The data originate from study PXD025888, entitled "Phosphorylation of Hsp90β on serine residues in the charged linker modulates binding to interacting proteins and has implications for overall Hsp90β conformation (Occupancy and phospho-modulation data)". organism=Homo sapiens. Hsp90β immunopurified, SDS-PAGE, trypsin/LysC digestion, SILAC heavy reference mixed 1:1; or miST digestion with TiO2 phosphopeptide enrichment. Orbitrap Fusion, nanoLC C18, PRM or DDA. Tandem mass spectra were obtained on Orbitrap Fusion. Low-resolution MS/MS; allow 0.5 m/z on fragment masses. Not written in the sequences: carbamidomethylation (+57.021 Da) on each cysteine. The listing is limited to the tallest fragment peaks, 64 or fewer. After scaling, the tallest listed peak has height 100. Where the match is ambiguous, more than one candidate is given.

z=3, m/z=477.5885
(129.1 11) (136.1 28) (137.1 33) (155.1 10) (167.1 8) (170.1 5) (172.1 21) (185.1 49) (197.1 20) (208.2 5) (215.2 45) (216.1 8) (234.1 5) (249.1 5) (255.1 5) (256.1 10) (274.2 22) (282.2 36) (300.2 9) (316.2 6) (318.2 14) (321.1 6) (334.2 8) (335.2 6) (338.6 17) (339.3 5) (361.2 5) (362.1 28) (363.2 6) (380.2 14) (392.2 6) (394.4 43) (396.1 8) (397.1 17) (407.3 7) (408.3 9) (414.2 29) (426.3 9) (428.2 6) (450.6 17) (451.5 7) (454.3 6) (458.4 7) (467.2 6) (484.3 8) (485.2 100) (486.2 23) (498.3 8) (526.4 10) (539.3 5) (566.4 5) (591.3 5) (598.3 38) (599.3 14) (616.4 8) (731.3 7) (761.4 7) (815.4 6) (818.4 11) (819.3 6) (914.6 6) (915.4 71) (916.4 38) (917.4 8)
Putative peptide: EIHK(+8)PGYLANDR(+10)
Posterior probability: 99%
PTMs: a heavy SILAC label on K4 and a heavy SILAC label on R12; Formula: C50[13C]12H97N13[15N]6O19; Theoretical neutral mass: 1429.7433 Da; Bond coverage: 9 of 11; Source protein: Radixin (RDX, P35241); Protein's organism: Homo sapiens; Neutral mass: 1429.744 Da
Interpreted peaks: 185.1 (y(1)), 300.2 (y(2)), 414.2 (y(3)), 485.2 (y(4)), 598.3 (y(5)), 761.4 (y(6)), 818.4 (y(7)), 915.4 (y(8)), 458.4 (y(8) 2+), 526.4 (y(9) 2+), 380.2 (b(3)), 566.4 (b(10) 2+), 167.1 (y(1)-H2O), 282.2 (y(2)-H2O), 467.2 (y(4)-H2O), 362.1 (b(3)-H2O), 498.3 (b(4)-H2O), 815.4 (b(7)-H2O), 408.3 (b(7)-H2O 2+), 215.2 (a(2)), 397.1 (y(3)-NH3 or y(10) 3+), 136.1 (immonium Y), 363.2 (b(3)-H2O isotope), 486.2 (y(4) isotope), 599.3 (y(5) isotope), 819.3 (y(7) isotope), 916.4 (y(8) isotope)